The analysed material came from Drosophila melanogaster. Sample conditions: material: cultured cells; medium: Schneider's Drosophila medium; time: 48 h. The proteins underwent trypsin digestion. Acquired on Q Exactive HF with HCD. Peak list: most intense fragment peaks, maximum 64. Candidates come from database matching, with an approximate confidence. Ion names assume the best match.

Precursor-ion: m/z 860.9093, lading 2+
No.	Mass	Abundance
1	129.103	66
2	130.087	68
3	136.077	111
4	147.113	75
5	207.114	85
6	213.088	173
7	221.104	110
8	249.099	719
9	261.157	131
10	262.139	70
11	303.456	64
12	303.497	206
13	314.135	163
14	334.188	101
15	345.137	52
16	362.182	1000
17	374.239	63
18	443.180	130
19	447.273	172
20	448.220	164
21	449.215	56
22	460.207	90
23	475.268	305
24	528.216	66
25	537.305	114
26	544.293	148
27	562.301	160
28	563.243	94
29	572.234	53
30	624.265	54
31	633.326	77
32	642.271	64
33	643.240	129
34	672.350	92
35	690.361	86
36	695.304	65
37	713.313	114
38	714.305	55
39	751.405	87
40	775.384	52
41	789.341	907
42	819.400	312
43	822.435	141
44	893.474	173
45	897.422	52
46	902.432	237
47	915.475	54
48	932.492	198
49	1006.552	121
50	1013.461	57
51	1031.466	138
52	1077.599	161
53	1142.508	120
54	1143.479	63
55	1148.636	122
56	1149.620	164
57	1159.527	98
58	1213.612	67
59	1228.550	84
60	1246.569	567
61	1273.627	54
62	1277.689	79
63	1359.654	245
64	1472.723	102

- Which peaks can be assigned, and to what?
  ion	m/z
y1-H2O	129.10
y1-NH3	130.09
y1	147.11
a2	221.10
b2	249.10
y2	262.14
a3	334.19
b3	362.18
a4	447.27
y3	448.22
b4	475.27
b5-H2O	544.29
b5	562.30
y4	563.24
int(PEDWD)	643.24
b6-H2O	672.35
b6	690.36
y6	789.34
b7	819.40
y7	902.43
b8-NH3	915.48
b8	932.49
y8-H2O	1013.46
y8	1031.47
y9-NH3	1142.51
y9	1159.53
y10-H2O	1228.55
y10	1246.57
b11	1273.63
y11	1359.65
y12	1472.72

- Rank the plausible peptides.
  [-17.0265]-QHLLSQELPEDWDK (0.99)

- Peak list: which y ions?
  y1, y2, y3, y4, y6, y7, y8, y9, y10, y11 and y12.